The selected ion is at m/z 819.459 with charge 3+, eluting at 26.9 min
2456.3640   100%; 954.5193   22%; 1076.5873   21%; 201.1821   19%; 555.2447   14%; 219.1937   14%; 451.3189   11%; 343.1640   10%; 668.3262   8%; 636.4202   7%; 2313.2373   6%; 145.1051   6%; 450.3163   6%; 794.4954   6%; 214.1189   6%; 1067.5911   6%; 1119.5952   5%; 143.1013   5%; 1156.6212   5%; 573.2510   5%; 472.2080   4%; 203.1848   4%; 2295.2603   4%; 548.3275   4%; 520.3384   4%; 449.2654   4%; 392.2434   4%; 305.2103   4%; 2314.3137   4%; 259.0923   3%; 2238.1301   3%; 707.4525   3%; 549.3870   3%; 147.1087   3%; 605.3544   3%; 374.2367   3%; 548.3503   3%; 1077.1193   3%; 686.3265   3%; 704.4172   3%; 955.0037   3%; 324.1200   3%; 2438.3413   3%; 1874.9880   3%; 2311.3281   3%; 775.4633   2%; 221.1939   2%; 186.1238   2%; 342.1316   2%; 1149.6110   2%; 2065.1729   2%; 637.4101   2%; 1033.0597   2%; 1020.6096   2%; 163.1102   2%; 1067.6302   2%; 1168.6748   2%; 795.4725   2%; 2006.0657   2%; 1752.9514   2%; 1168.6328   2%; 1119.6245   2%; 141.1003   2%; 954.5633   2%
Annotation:
305.2103 → intact tag
392.2434 → b1
449.2654 → b2
451.3189 → y1
520.3384 → a3
548.3275 → b3
605.3544 → b4
704.4172 → b5
775.4633 → b6
794.4954 → y4
955.0037 → y15++
1020.6096 → y6
1033.0597 → y17++
1149.6110 → b10
1752.9514 → y13
1874.9880 → b16
2006.0657 → b17
2456.3640 → prec
Likeliest peptide: [iTRAQ8plex]-SGVGVASMGVMRPELVMK[iTRAQ8plex] (high)
PTMs: an iTRAQ 8-plex tag on the N-terminus and an iTRAQ 8-plex tag on K18
Explained intensity: 39%
Observed mass: 2455.355 Da
Residues the ladder does not order: S7-V10, M11-R12, P13-E14, L15-V16

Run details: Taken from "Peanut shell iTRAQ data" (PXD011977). The sample was taken from Arachis hypogaea. Recorded for this sample: run type: fraction series; material: shell; extract: high-pH reversed-phase peptide fraction; itraq channels: mixed treatment conditions. Proteins were proteolysed with trypsin. Mass spectrometer: TripleTOF 5600.